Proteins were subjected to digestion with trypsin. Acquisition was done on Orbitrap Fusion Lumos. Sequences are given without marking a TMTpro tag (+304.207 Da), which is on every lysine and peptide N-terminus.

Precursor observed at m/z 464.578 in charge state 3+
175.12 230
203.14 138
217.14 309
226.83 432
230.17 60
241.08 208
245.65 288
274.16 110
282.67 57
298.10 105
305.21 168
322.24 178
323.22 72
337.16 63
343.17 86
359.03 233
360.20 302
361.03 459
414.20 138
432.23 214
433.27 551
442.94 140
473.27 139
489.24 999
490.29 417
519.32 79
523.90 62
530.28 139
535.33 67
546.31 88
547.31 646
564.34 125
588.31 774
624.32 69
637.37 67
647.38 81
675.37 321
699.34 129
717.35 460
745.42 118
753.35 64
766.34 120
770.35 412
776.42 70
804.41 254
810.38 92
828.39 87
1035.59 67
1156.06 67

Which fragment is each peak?
175.12: y1 +R | 360.20: y3 +NA | 489.24: y4 +E | 588.31: y5 +V | 717.35: y6 +E | 433.27: b1 +Q | 490.29: b2 +G | 547.31: b3 +G | 675.37: b4 +Q | 804.41: b5 +E | 343.17: y3-NH3 | 699.34: y6-H2O | 828.39: y7-NH3 | 414.20: y7-H2O(2+) | 473.27: b2-NH3 | 530.28: b3-NH3 | 519.32: a3 | 647.38: a4 | 776.42: a5 | 305.21: tag ion

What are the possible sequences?
QGGQEVENAR
Confidence: 99%

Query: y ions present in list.
y1, y3, y4, y5 and y6.

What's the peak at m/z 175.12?
m/z: 175.12 | Ion: y1 | Description: the last residue (R), charge 1+